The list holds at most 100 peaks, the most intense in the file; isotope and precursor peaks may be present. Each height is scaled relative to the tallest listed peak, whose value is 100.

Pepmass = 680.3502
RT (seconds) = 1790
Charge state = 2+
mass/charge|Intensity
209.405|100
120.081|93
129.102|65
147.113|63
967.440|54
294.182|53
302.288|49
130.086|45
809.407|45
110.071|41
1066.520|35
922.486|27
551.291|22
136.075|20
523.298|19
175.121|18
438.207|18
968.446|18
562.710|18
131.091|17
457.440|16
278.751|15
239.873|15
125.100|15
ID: VGSGHLDVSDVFK 0.90
Elemental formula: C60H94N16O20
Precursor mass error: +2.1 ppm
Matched intensity: 68%
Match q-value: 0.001
Neutral mass: 1358.686 Da
Assignments:
110.071: H immonium
120.081: F immonium
129.102: a2
130.086: y1-NH3
147.113: y1
294.182: y2
438.207: b5
523.298: a6
551.291: b6
809.407: y7
922.486: y8
967.440: b10
968.446: b10 isotope
1066.520: b11

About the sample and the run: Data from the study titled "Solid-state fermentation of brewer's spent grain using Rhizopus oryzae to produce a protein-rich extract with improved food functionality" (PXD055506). Organisms in this study: Hordeum vulgare and Rhizopus arrhizus. Proteins extracted in iST PreOmics Lyse buffer with focused ultrasonication, digested with the iST PreOmics kit; LC-MS/MS on a Q Exactive HF. Sample conditions: treatment: solid-state fermentation with Rhizopus oryzae; material: brewer's spent grain. The proteins were cleaved with trypsin. Mass spectrometer: Q Exactive HF. Fragmentation method: HCD.